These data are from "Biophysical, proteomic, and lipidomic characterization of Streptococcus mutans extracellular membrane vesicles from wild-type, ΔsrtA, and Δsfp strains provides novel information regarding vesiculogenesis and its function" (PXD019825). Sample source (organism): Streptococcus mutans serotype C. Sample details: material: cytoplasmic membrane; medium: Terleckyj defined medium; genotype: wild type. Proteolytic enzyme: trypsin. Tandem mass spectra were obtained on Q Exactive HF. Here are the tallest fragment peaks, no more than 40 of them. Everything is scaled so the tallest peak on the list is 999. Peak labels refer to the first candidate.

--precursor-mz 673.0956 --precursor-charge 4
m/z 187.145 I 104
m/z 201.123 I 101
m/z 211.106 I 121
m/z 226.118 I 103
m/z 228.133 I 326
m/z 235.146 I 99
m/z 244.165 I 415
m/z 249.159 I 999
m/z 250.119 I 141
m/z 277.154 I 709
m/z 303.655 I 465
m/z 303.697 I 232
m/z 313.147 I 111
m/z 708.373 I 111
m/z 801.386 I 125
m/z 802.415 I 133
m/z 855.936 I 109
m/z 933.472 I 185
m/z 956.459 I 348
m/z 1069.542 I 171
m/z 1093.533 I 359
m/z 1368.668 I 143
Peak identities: 956.459 is y8; 1069.542 is y9 +L; 1368.668 is y12 +ADI; 855.936 is y15^2+ +DKV; 1093.533 is y19^2+; 277.154 is b2 +LY; 802.415 is b14-17^2+; 249.159 is a2; 226.118 is int. QP; 228.133 is int. VQ; 313.147 is int. QPS
Match: LYVQPSQYDKVADILNQHLGMEK
How sure: 90%
Modifications: none | Formula: C120H189N31O37S | Calculated mass: 2688.3581 Da | Share of listed intensity explained: 63% | Taxon: Streptococcus mutans